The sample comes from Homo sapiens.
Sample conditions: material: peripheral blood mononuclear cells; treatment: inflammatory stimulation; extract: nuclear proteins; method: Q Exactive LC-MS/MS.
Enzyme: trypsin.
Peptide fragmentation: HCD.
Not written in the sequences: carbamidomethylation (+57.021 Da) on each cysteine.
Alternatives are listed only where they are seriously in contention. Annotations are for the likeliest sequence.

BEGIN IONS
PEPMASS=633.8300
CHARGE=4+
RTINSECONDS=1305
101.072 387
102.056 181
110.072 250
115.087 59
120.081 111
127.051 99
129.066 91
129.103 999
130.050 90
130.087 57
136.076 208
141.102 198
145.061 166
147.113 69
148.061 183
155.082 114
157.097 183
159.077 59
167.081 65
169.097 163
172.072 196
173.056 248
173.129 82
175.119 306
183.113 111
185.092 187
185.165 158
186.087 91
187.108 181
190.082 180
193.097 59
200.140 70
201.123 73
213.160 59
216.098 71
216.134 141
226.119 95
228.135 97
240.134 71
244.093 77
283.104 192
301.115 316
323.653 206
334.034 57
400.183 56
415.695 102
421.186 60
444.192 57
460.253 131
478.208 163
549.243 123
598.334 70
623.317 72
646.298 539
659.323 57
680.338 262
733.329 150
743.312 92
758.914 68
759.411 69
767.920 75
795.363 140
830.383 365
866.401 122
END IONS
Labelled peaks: y1-H2O at 129.103; y7 at 646.298; imm Q at 101.072; y9 at 830.383; y7++ at 323.653; y2-NH3 at 187.108; imm E at 102.056; y5 at 478.208; y8 at 733.329; y6 at 549.243; y9++ at 415.695; internal-PAG at 226.119; b16++ at 767.920; b16-H2O++ 13C at 759.411; y1 at 147.113; b16-H2O++ at 758.914; y4 at 421.186; y1-NH3 at 130.087
ID: KLKEPGPPLASSQGGSPAPSPAGCGGK, good, 90%
Mods: only the fixed ones
Formula: C108H178N32O36S
Theoretical neutral mass: 2531.2802 Da
Share of listed intensity explained: 40%
Protein: Male-specific lethal 1 homolog (MSL1, Q68DK7)
Protein's organism: Homo sapiens
Measured neutral mass: 2531.291 Da
Order not fixed by the main ion series: K1-S16, P17-A18, C24-G26